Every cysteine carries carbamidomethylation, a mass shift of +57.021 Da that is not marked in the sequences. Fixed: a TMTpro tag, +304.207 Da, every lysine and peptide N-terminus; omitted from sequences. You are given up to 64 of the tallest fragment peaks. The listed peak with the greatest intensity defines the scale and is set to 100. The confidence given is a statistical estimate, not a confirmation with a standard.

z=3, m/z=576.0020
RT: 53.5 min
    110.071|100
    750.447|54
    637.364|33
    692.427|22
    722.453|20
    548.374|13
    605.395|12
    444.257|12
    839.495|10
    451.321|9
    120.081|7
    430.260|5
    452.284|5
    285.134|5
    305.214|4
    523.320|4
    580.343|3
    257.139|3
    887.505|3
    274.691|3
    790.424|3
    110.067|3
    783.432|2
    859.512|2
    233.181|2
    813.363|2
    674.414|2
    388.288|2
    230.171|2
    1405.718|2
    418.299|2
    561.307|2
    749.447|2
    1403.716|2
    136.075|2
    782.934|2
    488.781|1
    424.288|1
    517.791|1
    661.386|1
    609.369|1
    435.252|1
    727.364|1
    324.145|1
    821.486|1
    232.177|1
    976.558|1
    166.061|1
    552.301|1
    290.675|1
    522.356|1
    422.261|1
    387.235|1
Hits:
- FAGGLHFSGPK, 99%
Modified residues: only the fixed ones | Precursor mass error: -1.0 ppm | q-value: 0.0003 | Species: Homo sapiens | Observed mass: 1724.984 Da | Residues whose order the peaks leave open: none
Peaks accounted for:
110.071	imm. H
120.081	imm. F
257.139	int HF-CO
274.691	y2^2
285.134	int HF
305.214	whole tag
424.288	a1
435.252	b6-H2O^2
444.257	b6^2
451.321	y1
452.284	b1
488.781	y6^2
517.791	b7^2
523.320	b2
548.374	y2
552.301	b8-H2O^2
561.307	b8^2
580.343	b3
605.395	y3
609.369	a4
637.364	b4
674.414	y4-H2O
692.427	y4
722.453	a5
750.447	b5
821.486	y5-H2O
839.495	y5
859.512	a6
887.505	b6
976.558	y6

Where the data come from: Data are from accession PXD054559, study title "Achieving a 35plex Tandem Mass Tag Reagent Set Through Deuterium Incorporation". This one is from Homo sapiens. Recorded for this sample: material: cells. Enzymatic digestion was performed using trypsin. The technique used to fragment the peptides was HCD.